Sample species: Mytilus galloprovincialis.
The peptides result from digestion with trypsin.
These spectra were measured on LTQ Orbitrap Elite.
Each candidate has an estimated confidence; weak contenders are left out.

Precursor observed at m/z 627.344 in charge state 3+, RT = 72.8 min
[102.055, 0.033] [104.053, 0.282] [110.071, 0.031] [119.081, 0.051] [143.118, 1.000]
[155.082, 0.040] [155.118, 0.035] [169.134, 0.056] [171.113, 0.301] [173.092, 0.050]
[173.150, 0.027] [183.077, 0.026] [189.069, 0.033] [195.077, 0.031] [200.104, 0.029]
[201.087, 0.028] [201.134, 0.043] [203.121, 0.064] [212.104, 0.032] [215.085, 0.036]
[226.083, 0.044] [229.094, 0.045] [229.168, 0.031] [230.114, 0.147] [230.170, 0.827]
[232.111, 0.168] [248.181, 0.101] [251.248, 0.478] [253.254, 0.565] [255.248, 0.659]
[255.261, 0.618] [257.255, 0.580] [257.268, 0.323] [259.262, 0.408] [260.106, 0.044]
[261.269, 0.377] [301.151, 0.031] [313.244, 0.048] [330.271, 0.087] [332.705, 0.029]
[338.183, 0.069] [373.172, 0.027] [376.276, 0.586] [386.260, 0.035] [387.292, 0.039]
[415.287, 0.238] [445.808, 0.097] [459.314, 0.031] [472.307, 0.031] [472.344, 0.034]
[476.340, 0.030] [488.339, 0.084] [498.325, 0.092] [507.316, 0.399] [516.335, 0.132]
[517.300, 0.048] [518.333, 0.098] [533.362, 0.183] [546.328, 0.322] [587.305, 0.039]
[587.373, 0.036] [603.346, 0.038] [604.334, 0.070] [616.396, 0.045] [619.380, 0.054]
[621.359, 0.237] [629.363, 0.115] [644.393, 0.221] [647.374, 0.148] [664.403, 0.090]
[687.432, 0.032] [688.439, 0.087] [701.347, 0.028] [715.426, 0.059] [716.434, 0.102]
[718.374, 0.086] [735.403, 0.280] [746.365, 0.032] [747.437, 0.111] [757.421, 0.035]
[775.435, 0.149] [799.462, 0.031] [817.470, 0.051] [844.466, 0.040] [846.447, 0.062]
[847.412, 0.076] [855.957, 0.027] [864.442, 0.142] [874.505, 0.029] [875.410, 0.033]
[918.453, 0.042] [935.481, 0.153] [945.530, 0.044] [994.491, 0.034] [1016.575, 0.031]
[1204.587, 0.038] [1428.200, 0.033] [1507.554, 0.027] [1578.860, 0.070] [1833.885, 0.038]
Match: AVMGK[TMT6plex]TQAENNMK[TMT6plex]
Reliability: very strong
Chemical formula: C73[13C]8H140N20[15N]2O24S2
Bonds covered: 10 of 12
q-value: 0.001
Precursor neutral mass: 1879.010 Da
Annotated peaks:
y1: 376.276
y2: 507.316
y3: 621.359
y4: 735.403
y5: 864.442
y6: 935.481
y10: 1578.860
b2: 171.113
b5: 716.434
b6: 817.470
b7: 945.530
b8: 1016.575
y3-H2O: 603.346
y3-NH3: 604.334
y4-NH3: 718.374
y5-NH3: 847.412
y6-NH3: 918.453
b6-H2O: 799.462
a2: 143.118
a5: 688.439
internal TQA: 301.151
internal GK[TMT6plex]T-H2O: 498.325
internal GK[TMT6plex]T: 516.335
internal MGK[TMT6plex]: 546.328
internal K[TMT6plex]TQ: 587.373
internal GK[TMT6plex]TQ: 644.393
internal MGK[TMT6plex]T: 647.374
Imm-E: 102.055
Imm-M: 104.053
tag ion: 230.170